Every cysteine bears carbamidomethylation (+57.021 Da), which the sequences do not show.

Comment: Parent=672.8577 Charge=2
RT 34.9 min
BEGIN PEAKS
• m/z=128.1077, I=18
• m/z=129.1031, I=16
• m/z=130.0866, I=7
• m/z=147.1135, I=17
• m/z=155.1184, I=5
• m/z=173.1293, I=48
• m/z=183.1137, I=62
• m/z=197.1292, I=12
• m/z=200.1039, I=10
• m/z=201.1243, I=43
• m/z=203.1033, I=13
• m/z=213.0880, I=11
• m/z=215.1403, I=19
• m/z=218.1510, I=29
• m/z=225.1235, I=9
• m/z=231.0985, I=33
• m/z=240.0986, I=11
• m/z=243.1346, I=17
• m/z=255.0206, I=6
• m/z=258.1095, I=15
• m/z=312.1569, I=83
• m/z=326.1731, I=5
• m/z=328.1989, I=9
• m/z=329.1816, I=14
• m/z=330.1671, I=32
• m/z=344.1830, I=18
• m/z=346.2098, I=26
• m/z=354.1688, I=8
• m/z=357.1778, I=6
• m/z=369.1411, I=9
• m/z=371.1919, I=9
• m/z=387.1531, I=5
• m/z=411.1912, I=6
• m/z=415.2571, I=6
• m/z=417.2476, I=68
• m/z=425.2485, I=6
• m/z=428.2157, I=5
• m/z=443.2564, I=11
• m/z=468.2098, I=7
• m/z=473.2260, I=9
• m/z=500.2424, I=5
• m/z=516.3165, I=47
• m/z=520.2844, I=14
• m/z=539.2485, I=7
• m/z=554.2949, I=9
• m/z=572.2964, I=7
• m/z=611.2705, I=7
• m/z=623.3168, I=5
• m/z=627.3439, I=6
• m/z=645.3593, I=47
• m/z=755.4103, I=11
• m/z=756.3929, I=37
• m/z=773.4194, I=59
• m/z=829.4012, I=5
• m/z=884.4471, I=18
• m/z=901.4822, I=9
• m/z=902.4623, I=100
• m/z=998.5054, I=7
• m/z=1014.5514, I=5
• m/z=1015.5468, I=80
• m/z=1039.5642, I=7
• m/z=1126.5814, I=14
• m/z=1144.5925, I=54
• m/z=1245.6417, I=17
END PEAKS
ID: VTELEQQ(+0.98)VAQAK, near certain
Modifications: deamidation on Q7; Calculated monoisotopic mass: 1343.6933 Da; Intensity explained: 88%; Precursor neutral mass: 1343.701 Da; Residues whose order the peaks leave open: none
Peak annotations: {"y1-18": 129.10, "y1-17": 130.09, "y1": 147.11, "a2": 173.13, "b2-18": 183.11, "int AQ": 200.10, "b2": 201.12, "int TE-28": 203.10, "int TE-18": 213.09, "int EL-28": 215.14, "y2": 218.15, "int EL-18": 225.12, "int TE": 231.10, "int EQ-18": 240.10, "int EL": 243.13, "int EQ": 258.11, "b3-18": 312.16, "int TEL-18": 326.17, "y3-18": 328.20, "y3-17": 329.18, "b3": 330.17, "int TEL": 344.18, "y3": 346.21, "int QQ(+0.98)V": 357.18, "int EQQ(+0.98)-18": 369.14, "int LEQ": 371.19, "int EQQ(+0.98)": 387.15, "a4": 415.26, "y4": 417.25, "int QQ(+0.98)VA": 428.22, "b4": 443.26, "int TELE": 473.23, "y5": 516.32, "b5": 572.30, "y11(2+)": 623.32, "y6": 645.36, "y7-17": 756.39, "y7": 773.42, "b7": 829.40, "y8-18": 884.45, "y8": 902.46, "y9": 1015.55, "y10-18": 1126.58, "y10": 1144.59, "y11": 1245.64}

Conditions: Material from Homo sapiens was analysed. Digestion enzyme: trypsin. The fragmentation method was HCD.